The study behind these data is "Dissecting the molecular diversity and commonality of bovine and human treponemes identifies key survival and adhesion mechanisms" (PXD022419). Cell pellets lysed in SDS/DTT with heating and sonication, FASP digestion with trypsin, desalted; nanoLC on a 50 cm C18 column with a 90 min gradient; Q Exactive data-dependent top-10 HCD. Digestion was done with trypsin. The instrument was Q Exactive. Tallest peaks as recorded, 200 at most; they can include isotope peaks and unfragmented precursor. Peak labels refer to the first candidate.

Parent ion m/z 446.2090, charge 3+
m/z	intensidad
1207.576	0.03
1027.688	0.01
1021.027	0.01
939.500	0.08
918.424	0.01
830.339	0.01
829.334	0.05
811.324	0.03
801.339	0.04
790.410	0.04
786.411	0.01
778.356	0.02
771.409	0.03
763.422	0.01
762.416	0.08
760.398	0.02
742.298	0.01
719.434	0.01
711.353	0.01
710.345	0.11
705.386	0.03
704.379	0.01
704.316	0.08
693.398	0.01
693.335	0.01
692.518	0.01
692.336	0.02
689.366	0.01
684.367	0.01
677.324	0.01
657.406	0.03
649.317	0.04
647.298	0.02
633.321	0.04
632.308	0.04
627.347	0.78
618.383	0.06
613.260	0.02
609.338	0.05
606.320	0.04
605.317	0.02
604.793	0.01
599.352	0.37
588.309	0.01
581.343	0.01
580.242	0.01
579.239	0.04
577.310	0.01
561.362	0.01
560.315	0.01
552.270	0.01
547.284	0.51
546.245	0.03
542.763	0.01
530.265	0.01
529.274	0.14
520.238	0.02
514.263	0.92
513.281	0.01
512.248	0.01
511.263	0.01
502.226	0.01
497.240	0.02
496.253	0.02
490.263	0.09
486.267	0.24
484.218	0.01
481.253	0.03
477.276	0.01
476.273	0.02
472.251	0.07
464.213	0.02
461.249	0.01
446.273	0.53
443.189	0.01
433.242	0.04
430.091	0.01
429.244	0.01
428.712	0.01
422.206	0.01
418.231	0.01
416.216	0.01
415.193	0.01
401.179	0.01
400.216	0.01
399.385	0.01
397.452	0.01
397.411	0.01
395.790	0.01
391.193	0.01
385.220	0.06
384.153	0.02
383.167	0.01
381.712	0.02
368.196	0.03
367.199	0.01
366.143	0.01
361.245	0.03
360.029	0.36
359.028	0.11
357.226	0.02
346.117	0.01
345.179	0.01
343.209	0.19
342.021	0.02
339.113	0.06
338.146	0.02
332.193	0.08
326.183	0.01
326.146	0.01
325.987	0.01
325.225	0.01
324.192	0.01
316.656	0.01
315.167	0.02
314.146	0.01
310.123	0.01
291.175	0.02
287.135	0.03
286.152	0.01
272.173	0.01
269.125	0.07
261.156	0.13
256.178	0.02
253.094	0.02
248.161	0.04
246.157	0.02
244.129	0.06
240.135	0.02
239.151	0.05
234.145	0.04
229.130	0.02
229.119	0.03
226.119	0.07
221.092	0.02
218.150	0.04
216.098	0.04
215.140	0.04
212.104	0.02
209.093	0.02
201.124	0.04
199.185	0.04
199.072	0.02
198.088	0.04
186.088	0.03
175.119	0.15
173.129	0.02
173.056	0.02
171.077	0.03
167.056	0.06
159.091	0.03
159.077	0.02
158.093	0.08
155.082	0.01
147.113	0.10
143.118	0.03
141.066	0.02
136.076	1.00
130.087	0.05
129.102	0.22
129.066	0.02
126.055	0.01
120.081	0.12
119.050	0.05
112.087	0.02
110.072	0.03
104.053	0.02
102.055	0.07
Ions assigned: y1 (175.119); y2 (246.157); y3 (343.209); y5 (577.310); y8^2+ (496.253); y10 (1207.576); b9^2+ (546.245); y1-NH3 (158.093); y2-NH3 (229.130); y3-NH3 (326.183); b2-H2O (199.072); b5-H2O (613.260); b6-H2O (742.298); b7-H2O (829.334); a1 (102.055); immonium R-NH3 (112.087); immonium F (120.081); b7-H2O iso1 (830.339)
Suggested sequence: ESEERESFPAR
Assignment confidence: fairly high
PTMs: none
Molecular formula: C55H85N17O22
Precursor error: -0.3 ppm
Matched intensity: 9%
Precursor neutral mass: 1335.605 Da
Another precursor seems to contribute: VREELYGGTANK [z=3] - y1 (147.113); b2 (256.178); y2 (261.156); y3 (332.193); b3 (385.220); y4 (433.242); y5 (490.263); b4 (514.263); y6 (547.284); b5 (627.347); y7 (710.345); b6 (790.410)